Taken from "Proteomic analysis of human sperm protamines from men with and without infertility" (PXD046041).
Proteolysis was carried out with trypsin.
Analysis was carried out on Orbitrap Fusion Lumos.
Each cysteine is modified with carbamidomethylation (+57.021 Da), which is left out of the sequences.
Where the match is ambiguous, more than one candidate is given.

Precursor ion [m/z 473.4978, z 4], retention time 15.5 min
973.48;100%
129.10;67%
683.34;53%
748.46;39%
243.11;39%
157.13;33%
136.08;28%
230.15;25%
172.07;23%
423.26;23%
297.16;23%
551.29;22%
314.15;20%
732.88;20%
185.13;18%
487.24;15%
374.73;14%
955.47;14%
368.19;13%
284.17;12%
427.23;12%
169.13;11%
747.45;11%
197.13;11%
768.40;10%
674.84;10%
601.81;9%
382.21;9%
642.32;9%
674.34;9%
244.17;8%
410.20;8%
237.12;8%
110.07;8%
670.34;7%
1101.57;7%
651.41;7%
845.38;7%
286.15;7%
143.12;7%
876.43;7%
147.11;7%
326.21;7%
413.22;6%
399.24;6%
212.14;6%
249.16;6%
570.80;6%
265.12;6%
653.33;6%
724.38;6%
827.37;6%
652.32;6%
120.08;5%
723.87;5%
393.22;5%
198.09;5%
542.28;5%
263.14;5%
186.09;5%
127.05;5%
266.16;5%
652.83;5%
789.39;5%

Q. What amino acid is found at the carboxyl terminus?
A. K = lysine.

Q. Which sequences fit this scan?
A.
1) LAGNAVYTKPSFTQEHK | 0.99

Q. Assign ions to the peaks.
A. y1 (147.11), y2 (284.17), y3 (413.22), y5 (642.32), y6 (789.39), y7 (876.43), y8 (973.48), y8^2+ (487.24), y9 (1101.57), y9^2+ (551.29), y10^2+ (601.81), y11^2+ (683.34), y12^2+ (732.88), y13^2+ (768.40), b2 (185.13), b5 (427.23), y1-H2O (129.10), y2-H2O (266.16), y8-H2O (955.47), y9-H2O^2+ (542.28), y11-H2O^2+ (674.34), y12-H2O^2+ (723.87), b5-NH3 (410.20), a2 (157.13), a5 (399.24), int. GN (172.07), int. NA (186.09), int. TK-H2O (212.14), int. TK (230.15), int. YT-CO (237.12), int. AGN (243.11), int. VY (263.14), int. YT (265.12), int. AGNA (314.15), int. YTK (393.22), imm. H (110.07), imm. F (120.08), imm. Y (136.08), y11-H2O^2+ isotope (674.84), y12-H2O^2+ isotope (724.38)

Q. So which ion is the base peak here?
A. The signal at m/z 973.48 corresponds to y8, namely the last 8 residues (PSFTQEHK), charge 1+.

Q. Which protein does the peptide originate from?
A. Leucine-rich repeat-containing protein 37A (LRRC37A, A6NMS7), residues 1226 to 1242 (other genes whose proteins hold it: 2).

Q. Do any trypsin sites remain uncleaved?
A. No missed sites.

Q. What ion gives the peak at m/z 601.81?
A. m/z 601.81 corresponds to y10^2+, i.e. the last 10 residues (TKPSFTQEHK), charge 2+.